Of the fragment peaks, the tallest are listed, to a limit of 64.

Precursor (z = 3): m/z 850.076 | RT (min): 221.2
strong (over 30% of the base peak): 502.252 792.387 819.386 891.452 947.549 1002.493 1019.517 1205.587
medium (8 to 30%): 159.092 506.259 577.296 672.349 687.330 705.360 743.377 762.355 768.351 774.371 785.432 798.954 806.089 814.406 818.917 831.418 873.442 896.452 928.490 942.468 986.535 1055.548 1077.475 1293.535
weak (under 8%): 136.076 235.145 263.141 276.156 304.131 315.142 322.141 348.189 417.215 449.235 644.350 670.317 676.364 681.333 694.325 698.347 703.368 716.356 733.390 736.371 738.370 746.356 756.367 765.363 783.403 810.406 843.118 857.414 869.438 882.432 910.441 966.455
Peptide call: YASILQGYSSSWWQVSQAGTSNK, probability 0.99
Mods: none; Calculated monoisotopic mass: 2547.2030 Da; Intensity explained: 48%; Cleavages seen: 13 of 22; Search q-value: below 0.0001
Interpreted peaks: {"Imm-Y": 136.076, "Imm-W": 159.092, "b3-H2O": 304.131, "b3": 322.141, "y3": 348.189, "b4-H2O": 417.215, "y4": 449.235, "y5": 506.259, "y6": 577.296, "b6": 676.364, "y7": 705.360, "b7-NH3": 716.356, "b7": 733.390, "y8-H2O": 774.371, "y8": 792.387, "y9-H2O": 873.442, "y9": 891.452, "b8": 896.452, "b9-NH3": 966.455, "y10-NH3": 1002.493, "y10": 1019.517, "y11": 1205.587}

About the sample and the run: The study's record names Homo sapiens and Toxoplasma gondii RH. Recorded for this sample: strain: RH AP2XII-1 mAID / AP2XI-2 mAID; material: infected human foreskin fibroblast cells; genotype: AP2XII-1 and AP2XI-2 conditional double knockdown (auxin-inducible degron); treatment: indole-3-acetic acid (AP2 depletion); time: 48 h; medium: DMEM with 10% fetal bovine serum. Cleavage enzyme: trypsin. Measured on Q Exactive HF.